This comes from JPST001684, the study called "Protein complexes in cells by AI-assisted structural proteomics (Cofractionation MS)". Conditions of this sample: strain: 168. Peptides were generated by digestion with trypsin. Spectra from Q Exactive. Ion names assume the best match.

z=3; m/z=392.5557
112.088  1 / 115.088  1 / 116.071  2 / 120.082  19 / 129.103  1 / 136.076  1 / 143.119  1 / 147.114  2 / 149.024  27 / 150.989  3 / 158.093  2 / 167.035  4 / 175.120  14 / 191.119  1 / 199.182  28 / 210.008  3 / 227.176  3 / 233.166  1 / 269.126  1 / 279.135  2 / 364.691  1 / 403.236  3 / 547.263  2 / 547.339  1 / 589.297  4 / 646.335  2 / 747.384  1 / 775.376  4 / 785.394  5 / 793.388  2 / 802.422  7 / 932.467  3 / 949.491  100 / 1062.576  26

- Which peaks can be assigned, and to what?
  175.120	y1
403.236	y3
589.297	y5
802.422	y7
949.491	y8
1062.576	y9
227.176	b2
158.093	y1-NH3
364.691	y6-NH3^2+
785.394	y7-NH3
932.467	y8-NH3
199.182	a2
112.088	imm. R-NH3
120.082	imm. F

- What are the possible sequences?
  LIFGRGEVER
Certainty: 0.99

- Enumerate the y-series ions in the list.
  y1, y3, y5, y7, y8 and y9.